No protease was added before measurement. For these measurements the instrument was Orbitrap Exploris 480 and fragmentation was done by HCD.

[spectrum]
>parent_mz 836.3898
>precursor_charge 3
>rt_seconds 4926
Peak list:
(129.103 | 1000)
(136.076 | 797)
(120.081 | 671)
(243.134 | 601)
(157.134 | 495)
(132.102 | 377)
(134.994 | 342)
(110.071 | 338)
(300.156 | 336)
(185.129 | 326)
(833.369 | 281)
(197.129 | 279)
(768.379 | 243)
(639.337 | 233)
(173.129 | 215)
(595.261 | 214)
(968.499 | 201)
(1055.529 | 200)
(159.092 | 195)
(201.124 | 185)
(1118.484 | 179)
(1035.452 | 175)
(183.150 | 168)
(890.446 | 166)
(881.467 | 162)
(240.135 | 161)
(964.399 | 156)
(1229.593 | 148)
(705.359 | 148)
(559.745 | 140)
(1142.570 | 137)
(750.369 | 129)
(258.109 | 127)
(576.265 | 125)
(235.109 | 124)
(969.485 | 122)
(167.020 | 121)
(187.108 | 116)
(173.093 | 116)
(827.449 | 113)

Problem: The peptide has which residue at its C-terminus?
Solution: L/I, that is, leucine or isoleucine.

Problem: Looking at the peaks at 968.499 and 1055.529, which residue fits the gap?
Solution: Subtraction gives 87.030, which matches the residue mass of serine (S) (87.032).

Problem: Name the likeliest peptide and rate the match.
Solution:
1. ALDFEQEMATAASSSSLEKSYEL [very strong, 99%]

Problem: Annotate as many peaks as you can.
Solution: Imm-F = 120.081 | y1 = 132.102 | Imm-Y = 136.076 | a2 = 157.134 | int. AT = 173.093 | int. SL-CO = 173.129 | b2 = 185.129 | int. SL = 201.124 | y2-H2O = 243.134 | int. EQ = 258.109 | b3 = 300.156 | b5 = 576.265 | y5 = 639.337 | y6-H2O = 750.369 | y6 = 768.379 | b7 = 833.369 | y7 = 881.467 | y8 = 968.499 | b9 = 1035.452 | y9 = 1055.529 | b10-H2O = 1118.484 | y10 = 1142.570 | y11 = 1229.593

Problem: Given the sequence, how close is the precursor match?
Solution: Since the calculated m/z is 836.3880, the error works out to +2.2 ppm.